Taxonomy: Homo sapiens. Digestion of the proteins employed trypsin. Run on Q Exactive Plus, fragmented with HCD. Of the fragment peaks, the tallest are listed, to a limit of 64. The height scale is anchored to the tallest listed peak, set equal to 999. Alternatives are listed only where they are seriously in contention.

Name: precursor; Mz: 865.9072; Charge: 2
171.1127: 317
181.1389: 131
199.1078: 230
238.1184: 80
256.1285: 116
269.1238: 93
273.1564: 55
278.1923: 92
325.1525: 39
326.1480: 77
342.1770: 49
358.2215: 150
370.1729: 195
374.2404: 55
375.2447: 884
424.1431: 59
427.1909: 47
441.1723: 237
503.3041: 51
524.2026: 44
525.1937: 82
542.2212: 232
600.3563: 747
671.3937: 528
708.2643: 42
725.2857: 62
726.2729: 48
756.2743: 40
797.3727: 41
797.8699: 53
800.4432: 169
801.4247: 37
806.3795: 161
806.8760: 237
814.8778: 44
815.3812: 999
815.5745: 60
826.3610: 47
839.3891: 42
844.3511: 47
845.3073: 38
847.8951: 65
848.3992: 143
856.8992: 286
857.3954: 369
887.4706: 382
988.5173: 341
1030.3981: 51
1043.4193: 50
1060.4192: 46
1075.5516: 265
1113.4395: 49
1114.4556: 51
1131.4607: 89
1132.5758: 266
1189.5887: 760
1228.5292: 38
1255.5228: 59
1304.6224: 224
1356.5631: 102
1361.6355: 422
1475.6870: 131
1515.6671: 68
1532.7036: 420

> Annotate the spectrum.
y(1) (181.14), y(2) (278.19), y(3) (375.24), y(4) (503.30), y(5) (600.36), y(6) (671.39), y(7) (800.44), y(8) (887.47), y(9) (988.52), y(10) (1075.55), y(11) (1132.58), y(12) (1189.59), y(13) (1304.62), y(14) (1361.64), y(15) (1475.69), y(16) (1532.70), y(17)^2+ (815.38), b(2) (199.11), b(3) (256.13), b(4) (370.17), b(5) (427.19), b(6) (542.22), b(10) (844.35), b(12) (1060.42), b(13) (1131.46), b(15) (1356.56), y(3)-NH3 (358.22), y(16)-NH3 (1515.67), y(17)-H2O^2+ (806.38), y(17)-NH3^2+ (806.88), b(3)-H2O (238.12), b(6)-H2O (524.20), b(6)-NH3 (525.19), b(9)-H2O (725.29), b(9)-NH3 (726.27), b(13)-H2O (1113.44), a(2) (171.11), a(4) (342.18), precursor-H2O^2+ (856.90), precursor-NH3^2+ (857.40), PGN internal (269.12), PGNG internal (326.15), PGNGD internal (441.17)

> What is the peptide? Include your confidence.
TPGNGDGGSTSEAPQPPR(+6) (firm, 99%)

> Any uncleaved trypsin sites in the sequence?
There are none.

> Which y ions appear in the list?
y1, y2, y3, y4, y5, y6, y7, y8, y9, y10, y11, y12, y13, y14, y15, y16 and y17.